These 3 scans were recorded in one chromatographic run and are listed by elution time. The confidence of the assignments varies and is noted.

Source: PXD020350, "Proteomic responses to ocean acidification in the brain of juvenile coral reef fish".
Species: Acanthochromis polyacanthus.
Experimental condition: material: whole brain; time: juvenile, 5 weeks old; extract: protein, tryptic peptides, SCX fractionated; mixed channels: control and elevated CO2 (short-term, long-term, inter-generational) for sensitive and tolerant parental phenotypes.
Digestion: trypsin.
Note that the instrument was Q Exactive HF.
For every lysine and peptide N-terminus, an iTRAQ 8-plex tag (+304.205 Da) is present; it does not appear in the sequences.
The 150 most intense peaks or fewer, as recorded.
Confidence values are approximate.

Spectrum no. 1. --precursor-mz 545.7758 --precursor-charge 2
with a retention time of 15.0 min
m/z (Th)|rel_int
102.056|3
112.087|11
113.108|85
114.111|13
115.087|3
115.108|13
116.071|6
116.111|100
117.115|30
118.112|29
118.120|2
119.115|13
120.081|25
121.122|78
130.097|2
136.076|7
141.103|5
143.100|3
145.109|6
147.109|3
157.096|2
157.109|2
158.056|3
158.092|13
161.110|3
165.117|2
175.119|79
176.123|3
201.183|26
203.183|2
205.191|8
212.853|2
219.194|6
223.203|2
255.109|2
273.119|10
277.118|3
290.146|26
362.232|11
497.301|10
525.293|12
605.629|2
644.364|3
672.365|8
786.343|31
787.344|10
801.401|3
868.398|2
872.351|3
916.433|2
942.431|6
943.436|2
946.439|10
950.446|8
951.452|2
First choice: no peptide assigned

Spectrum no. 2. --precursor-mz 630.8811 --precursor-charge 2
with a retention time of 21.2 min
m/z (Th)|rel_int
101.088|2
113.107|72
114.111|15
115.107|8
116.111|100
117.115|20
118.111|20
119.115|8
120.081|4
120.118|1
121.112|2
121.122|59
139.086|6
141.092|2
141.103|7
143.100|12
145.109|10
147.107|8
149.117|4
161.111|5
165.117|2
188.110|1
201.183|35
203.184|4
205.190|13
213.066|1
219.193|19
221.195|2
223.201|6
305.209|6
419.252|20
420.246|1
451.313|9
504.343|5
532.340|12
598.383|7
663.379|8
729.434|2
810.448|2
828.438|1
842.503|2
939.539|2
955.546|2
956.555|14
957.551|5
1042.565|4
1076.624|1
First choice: no reliable match

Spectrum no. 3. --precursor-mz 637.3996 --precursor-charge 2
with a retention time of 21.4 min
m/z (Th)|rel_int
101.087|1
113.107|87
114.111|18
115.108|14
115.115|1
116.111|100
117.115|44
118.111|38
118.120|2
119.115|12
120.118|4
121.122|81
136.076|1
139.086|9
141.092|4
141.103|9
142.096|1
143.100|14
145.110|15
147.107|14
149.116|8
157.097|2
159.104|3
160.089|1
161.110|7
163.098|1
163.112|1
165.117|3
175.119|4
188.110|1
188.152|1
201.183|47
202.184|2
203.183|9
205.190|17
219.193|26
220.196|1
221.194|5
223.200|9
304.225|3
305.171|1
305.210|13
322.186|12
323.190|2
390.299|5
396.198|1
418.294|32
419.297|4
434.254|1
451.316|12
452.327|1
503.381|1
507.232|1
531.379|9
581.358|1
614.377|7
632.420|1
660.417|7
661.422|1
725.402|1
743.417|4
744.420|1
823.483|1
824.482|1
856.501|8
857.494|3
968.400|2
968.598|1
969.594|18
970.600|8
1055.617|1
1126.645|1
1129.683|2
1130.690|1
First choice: unidentified